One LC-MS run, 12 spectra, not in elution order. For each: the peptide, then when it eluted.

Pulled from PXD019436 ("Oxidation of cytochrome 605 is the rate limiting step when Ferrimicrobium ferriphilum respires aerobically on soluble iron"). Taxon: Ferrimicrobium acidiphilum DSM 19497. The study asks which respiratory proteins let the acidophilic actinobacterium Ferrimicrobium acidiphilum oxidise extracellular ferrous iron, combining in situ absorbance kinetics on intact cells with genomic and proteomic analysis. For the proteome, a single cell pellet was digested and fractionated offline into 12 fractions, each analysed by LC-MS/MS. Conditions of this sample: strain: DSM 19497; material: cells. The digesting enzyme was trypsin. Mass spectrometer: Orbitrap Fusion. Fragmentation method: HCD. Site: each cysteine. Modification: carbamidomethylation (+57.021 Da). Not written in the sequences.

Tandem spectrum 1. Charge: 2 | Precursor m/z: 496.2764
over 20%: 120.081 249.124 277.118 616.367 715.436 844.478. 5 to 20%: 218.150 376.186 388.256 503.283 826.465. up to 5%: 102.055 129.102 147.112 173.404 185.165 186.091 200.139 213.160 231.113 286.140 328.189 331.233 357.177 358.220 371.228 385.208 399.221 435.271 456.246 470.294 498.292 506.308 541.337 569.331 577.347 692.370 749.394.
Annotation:
m/z 147.112: y1 +K
m/z 218.150: y2 +A
m/z 331.233: y3 +I
m/z 388.256: y4 +G
m/z 503.283: y5 +D
m/z 616.367: y6 +L
m/z 715.436: y7 +V
m/z 358.220: y7++
m/z 844.478: y8 +E
m/z 277.118: b2 +FE
m/z 376.186: b3 +V
m/z 129.102: y1-H2O
m/z 200.139: y2-H2O
m/z 371.228: y4-NH3
m/z 826.465: y8-H2O
m/z 249.124: a2
m/z 185.165: int VL-CO
m/z 213.160: int VL
m/z 286.140: int LDG
m/z 328.189: int VLD
m/z 357.177: int DGIA
m/z 385.208: int VLDG
m/z 399.221: int LDGI
m/z 102.055: Imm-E
m/z 120.081: Imm-F
Sequences that fit:
- FEVLDGIAK, firm, 99%
RT: 31.5 min

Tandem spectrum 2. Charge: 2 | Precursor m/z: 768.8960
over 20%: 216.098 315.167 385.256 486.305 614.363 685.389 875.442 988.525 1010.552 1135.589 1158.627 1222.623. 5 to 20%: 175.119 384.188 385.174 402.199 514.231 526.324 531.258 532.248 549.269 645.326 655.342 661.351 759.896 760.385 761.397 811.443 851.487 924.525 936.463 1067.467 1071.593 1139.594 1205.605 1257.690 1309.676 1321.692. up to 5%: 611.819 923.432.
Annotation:
m/z 175.119: y1 +R
m/z 385.256: y3 +PL
m/z 486.305: y4 +T
m/z 614.363: y6 +GA
m/z 761.397: y7 +M(ox)
m/z 875.442: y8 +N
m/z 988.525: y9 +I
m/z 1135.589: y10 +F
m/z 1222.623: y11 +S
m/z 611.819: y11++
m/z 1321.692: y12 +V
m/z 661.351: y12++
m/z 216.098: b2 +TN
m/z 315.167: b3 +V
m/z 402.199: b4 +S
m/z 549.269: b5 +F
m/z 923.432: b8 +INM(ox)
m/z 811.443: y8-CH4SO
m/z 924.525: y9-CH4SO
m/z 1071.593: y10-CH4SO
m/z 1158.627: y11-CH4SO
m/z 1205.605: y11-NH3
m/z 1257.690: y12-CH4SO
m/z 384.188: b4-H2O
m/z 385.174: b4-NH3
m/z 531.258: b5-H2O
m/z 645.326: b6-NH3
m/z 759.896: p-H2O++
m/z 760.385: p-NH3++
Sequences that fit:
- TNVSFINM(ox)GATPLR, firm, 99%
Likely co-fragmented peptide: LLGLEPIDPPKSEK, 2+, precursor 768.44. Ions: b5 526.324, y6 685.389, b8 851.487, y9 1010.552, y10 1139.594
RT: 30.4 min

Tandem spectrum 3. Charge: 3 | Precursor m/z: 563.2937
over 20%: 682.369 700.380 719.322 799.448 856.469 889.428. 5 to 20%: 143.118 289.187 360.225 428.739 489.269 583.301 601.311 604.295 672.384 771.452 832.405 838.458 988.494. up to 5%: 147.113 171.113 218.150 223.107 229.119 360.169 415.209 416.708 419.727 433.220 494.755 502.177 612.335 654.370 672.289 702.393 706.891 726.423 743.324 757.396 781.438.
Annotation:
m/z 147.113: y1 +K
m/z 218.150: y2 +A
m/z 289.187: y3 +A
m/z 360.225: y4 +A
m/z 489.269: y5 +E
m/z 604.295: y6 +D
m/z 719.322: y7 +D
m/z 360.169: y7++
m/z 832.405: y8 +L
m/z 416.708: y8++
m/z 889.428: y9 +G
m/z 988.494: y10 +V
m/z 494.755: y10++
m/z 433.220: b3 +EFR
m/z 601.311: b5 +PA
m/z 700.380: b6 +V
m/z 799.448: b7 +V
m/z 856.469: b8 +G
m/z 428.739: b8++
m/z 415.209: b3-H2O
m/z 583.301: b5-H2O
m/z 682.369: b6-H2O
m/z 781.438: b7-H2O
m/z 838.458: b8-H2O
m/z 672.384: a6
m/z 771.452: a7
m/z 143.118: int AV-CO
m/z 171.113: int AV
m/z 229.119: int LD
Sequences that fit:
- EFRPAVVGLDDEAAAK, firm, 99%
RT: 29.2 min

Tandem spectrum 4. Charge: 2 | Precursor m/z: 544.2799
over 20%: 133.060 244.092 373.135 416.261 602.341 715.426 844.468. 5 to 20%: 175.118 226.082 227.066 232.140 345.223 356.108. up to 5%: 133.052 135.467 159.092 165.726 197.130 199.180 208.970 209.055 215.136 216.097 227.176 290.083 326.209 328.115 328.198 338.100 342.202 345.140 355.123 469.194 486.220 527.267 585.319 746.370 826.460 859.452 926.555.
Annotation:
m/z 175.118: y1 +R
m/z 232.140: y2 +G
m/z 345.223: y3 +L
m/z 416.261: y4 +A
m/z 602.341: y5 +W
m/z 715.426: y6 +I
m/z 844.468: y7 +E
m/z 244.092: b2 +DQ
m/z 373.135: b3 +E
m/z 486.220: b4 +I
m/z 328.198: y3-NH3
m/z 585.319: y5-NH3
m/z 826.460: y7-H2O
m/z 226.082: b2-H2O
m/z 227.066: b2-NH3
m/z 355.123: b3-H2O
m/z 356.108: b3-NH3
m/z 469.194: b4-NH3
m/z 216.097: a2
m/z 345.140: a3
m/z 159.092: Imm-W
Sequences that fit:
- DQEIWALGR, firm, 99%
RT: 33.9 min

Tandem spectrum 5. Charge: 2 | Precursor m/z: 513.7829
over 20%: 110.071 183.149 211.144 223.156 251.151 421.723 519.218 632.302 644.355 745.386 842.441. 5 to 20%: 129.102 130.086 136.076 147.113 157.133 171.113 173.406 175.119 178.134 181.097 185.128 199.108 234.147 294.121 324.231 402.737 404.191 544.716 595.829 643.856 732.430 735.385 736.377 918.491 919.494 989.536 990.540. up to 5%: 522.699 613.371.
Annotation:
m/z 175.119: y1 +R
m/z 404.191: y3 +ND
m/z 519.218: y4 +D
m/z 632.302: y5 +I
m/z 745.386: y6 +L
m/z 842.441: y7 +P
m/z 421.723: y7++
m/z 185.128: b2 +LA
m/z 157.133: a2
m/z 183.149: int PL-CO
m/z 211.144: int PL
m/z 324.231: int PLI
Sequences that fit:
- LAPLIDNDR, firm, 99%
RT: 25.6 min

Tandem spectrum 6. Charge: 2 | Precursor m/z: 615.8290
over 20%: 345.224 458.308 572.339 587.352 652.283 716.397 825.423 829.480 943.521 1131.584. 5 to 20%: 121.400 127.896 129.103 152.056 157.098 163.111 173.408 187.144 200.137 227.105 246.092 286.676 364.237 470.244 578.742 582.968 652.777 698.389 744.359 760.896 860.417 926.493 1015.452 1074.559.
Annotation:
m/z 345.224: y3 +GLR
m/z 458.308: y4 +L
m/z 587.352: y5 +E
m/z 716.397: y6 +E
m/z 829.480: y7 +L
m/z 943.521: y8 +N
m/z 1074.559: y9 +M
m/z 1131.584: y10 +G
m/z 157.098: b2 +VG
m/z 698.389: y6-H2O
m/z 926.493: y8-NH3
m/z 129.103: a2
m/z 246.092: int MN
Sequences that fit:
- VGMNLEELGLR, firm, 99%
RT: 35.6 min

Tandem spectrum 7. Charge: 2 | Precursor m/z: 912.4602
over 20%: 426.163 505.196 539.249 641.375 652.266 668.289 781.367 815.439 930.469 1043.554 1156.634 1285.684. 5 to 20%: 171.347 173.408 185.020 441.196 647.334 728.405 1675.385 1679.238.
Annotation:
m/z 641.375: y5
m/z 728.405: y6 +S
m/z 815.439: y7 +S
m/z 930.469: y8 +D
m/z 1043.554: y9 +I
m/z 1156.634: y10 +L
m/z 1285.684: y11 +E
m/z 426.163: b4
m/z 539.249: b5 +L
m/z 668.289: b6 +E
m/z 781.367: b7 +L
Sequences that fit:
- (pyro)-QADQLELIDSSPQQLR, firm, 99%
RT: 39.0 min

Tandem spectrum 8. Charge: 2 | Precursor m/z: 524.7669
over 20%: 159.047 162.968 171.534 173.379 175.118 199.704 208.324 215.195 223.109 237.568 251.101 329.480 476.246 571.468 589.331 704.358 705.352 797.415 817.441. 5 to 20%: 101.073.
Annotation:
m/z 175.118: y1 +R
m/z 476.246: y4 +ATE
m/z 589.331: y5 +I
m/z 704.358: y6 +D
m/z 817.441: y7 +L
Sequences that fit:
- SGSLDIATER, firm, 99%
RT: 25.2 min

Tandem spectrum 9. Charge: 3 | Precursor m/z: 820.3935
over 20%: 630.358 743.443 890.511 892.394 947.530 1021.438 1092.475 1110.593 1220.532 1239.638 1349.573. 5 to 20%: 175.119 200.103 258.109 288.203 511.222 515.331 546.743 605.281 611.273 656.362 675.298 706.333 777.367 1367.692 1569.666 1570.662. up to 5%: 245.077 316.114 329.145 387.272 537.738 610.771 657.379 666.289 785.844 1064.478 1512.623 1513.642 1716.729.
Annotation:
m/z 175.119: y1 +R
m/z 288.203: y2 +I
m/z 387.272: y3 +V
m/z 515.331: y4 +Q
m/z 630.358: y5 +D
m/z 743.443: y6 +I
m/z 890.511: y7 +F
m/z 947.530: y8 +G
m/z 1110.593: y9 +Y
m/z 1239.638: y10 +E
m/z 1367.692: y11 +Q
m/z 605.281: b4
m/z 706.333: b5 +T
m/z 777.367: b6 +A
m/z 892.394: b7 +D
m/z 1021.438: b8 +E
m/z 511.222: b8++
m/z 1092.475: b9 +A
m/z 546.743: b9++
m/z 1220.532: b10 +Q
m/z 610.771: b10++
m/z 1349.573: b11 +E
m/z 675.298: b11++
m/z 1569.666: b13 +YG
m/z 1716.729: b14 +F
m/z 537.738: b9-H2O++
m/z 666.289: b11-H2O++
m/z 1064.478: a9
m/z 200.103: int AQ
m/z 245.077: int DE
m/z 258.109: int QE
m/z 316.114: int ADE
m/z 329.145: int EAQ
m/z 611.273: b10++ iso1
m/z 1570.662: b13 iso1
Sequences that fit:
- DRWFTADEAQEYGFIDQVIR, firm, 99%
RT: 42.0 min

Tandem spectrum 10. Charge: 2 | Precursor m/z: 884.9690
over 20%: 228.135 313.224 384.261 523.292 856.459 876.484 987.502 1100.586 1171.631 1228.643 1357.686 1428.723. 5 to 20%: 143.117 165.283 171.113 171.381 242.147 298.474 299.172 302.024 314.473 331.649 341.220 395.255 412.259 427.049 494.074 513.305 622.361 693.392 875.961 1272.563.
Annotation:
m/z 523.292: y4
m/z 622.361: y5 +V
m/z 693.392: y6 +A
m/z 856.459: y7 +Y
m/z 987.502: y8 +M
m/z 1100.586: y9 +L
m/z 1171.631: y10 +A
m/z 1228.643: y11 +G
m/z 1357.686: y12 +E
m/z 1428.723: y13 +A
m/z 171.113: b2 +GL
m/z 228.135: b3 +G
m/z 341.220: b4 +L
m/z 412.259: b5 +A
m/z 143.117: a2
m/z 313.224: a4
m/z 384.261: a5
m/z 875.961: p-H2O++
Sequences that fit:
- GLGLAEGALMYAVNYVK, firm, 99%
RT: 47.0 min

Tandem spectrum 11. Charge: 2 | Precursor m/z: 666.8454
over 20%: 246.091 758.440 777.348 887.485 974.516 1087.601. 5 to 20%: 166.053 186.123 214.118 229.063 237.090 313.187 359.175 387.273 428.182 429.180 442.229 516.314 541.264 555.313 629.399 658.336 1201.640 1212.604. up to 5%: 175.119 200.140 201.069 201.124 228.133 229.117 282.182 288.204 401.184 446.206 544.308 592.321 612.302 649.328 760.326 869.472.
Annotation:
m/z 175.119: y1 +R
m/z 288.204: y2 +I
m/z 387.273: y3 +V
m/z 516.314: y4 +E
m/z 629.399: y5 +L
m/z 758.440: y6 +E
m/z 887.485: y7 +E
m/z 974.516: y8 +S
m/z 1087.601: y9 +L
m/z 544.308: y9++
m/z 1201.640: y10 +N
m/z 246.091: b2 +MN
m/z 359.175: b3 +L
m/z 446.206: b4 +S
m/z 869.472: y7-H2O
m/z 592.321: y10-H2O++
m/z 229.063: b2-NH3
m/z 429.180: b4-NH3
m/z 658.336: p-NH3++
m/z 200.140: int NL-CO
m/z 201.124: int LS
m/z 228.133: int NL
m/z 229.117: int EV
Sequences that fit:
- MNLSEELEVIR, firm, 99%
RT: 36.8 min

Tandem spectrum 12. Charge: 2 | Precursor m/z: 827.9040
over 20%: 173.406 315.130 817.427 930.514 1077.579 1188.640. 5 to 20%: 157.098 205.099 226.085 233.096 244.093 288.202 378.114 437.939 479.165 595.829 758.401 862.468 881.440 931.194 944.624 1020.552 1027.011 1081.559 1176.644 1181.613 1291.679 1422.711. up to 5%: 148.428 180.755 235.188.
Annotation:
m/z 288.202: y2 +LR
m/z 817.427: y7
m/z 930.514: y8 +L
m/z 1077.579: y9 +F
m/z 1176.644: y10 +V
m/z 1291.679: y11 +D
m/z 1422.711: y12 +M
m/z 233.096: b2 +TM
m/z 479.165: b4 +MD
m/z 205.099: a2
m/z 378.114: int MMD
Sequences that fit:
- TMMDVFLPAMTELR, firm, 99%
RT: 48.3 min